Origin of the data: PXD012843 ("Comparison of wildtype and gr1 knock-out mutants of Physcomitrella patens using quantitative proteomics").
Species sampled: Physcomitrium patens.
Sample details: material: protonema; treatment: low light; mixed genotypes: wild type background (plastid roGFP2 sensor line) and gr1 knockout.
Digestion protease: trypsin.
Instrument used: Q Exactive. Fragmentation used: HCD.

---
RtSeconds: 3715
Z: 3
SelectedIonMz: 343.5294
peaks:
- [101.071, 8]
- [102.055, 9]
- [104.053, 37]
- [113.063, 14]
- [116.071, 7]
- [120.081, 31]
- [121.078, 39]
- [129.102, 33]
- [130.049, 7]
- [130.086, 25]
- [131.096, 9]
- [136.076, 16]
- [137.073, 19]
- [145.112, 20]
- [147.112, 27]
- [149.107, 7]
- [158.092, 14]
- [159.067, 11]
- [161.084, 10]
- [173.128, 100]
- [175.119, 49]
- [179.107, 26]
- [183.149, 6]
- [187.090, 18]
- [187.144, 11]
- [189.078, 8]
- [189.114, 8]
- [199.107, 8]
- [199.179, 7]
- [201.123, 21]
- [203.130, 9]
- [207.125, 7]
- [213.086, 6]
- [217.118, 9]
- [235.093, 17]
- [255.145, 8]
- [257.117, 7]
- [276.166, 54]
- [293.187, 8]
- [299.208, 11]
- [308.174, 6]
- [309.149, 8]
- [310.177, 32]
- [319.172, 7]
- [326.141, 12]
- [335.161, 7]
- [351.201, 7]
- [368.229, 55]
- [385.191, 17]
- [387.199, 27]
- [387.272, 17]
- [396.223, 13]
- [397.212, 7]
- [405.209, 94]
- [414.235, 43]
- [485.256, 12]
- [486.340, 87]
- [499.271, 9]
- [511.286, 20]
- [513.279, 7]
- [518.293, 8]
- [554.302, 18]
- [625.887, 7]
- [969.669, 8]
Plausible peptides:
1. KLGDPLETR, 0.99
Elemental formula: C44H77N13O15
Theoretical neutral mass: 1027.5662 Da
Error: +0.2 ppm
Intensity explained: 30%
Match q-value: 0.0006
Measured neutral mass: 1027.566 Da
Order taken from the database: K1-G3
Matched peaks: 175.119 = y1, 276.166 = y2, 405.209 = y3, 518.293 = y4, 308.174 = y5 2+, 299.208 = b3, 414.235 = b4, 511.286 = b5, 158.092 = y1-NH3, 387.199 = y3-H2O, 385.191 = y7-H2O 2+, 396.223 = b4-H2O, 397.212 = b4-NH3, 199.107 = b4-NH3 2+, 102.055 = imm E